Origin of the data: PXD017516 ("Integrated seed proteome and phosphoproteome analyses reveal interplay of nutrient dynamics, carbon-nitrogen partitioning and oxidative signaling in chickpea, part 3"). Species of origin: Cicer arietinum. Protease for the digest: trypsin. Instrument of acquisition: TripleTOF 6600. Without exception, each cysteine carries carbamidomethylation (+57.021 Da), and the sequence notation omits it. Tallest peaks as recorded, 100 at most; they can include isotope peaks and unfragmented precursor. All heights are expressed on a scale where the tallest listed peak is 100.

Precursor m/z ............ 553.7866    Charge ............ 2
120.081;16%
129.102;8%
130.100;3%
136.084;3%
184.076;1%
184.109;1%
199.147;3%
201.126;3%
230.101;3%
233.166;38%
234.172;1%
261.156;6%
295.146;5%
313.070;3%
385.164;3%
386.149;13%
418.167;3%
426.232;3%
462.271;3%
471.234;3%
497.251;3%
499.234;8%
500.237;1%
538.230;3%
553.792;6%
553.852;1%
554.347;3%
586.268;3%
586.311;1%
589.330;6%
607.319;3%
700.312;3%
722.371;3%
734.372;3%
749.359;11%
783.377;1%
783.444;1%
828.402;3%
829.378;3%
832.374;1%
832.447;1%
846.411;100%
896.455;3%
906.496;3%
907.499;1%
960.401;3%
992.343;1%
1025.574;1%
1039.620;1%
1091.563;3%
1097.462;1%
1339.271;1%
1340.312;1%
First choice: LFPCQLSNK
Est. probability: 99%
Molecular formula: C49H79N13O14S
Calculated monoisotopic mass: 1105.5590 Da
Mass error: -0.3 ppm
Matched intensity: 72%
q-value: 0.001
Source protein: Protein translocase subunit SecA (LOC101515753, A0A1S3E3J7)
Protein positions: 606-614
Species: Cicer arietinum
Annotation: 846.41 (b7), 233.17 (a2), 120.08 (Imm-F), 386.15 (int(PCQ)), 749.36 (y6), 499.23 (int(PCQL)), 129.10 (y1-18), 261.16 (b2), 589.33 (y5), 497.25 (y8^2), 586.27 (int(PCQLS)), 828.40 (b7-18), 829.38 (b7-17), 500.24 (int(PCQL) iso1), 234.17 (a2 iso1)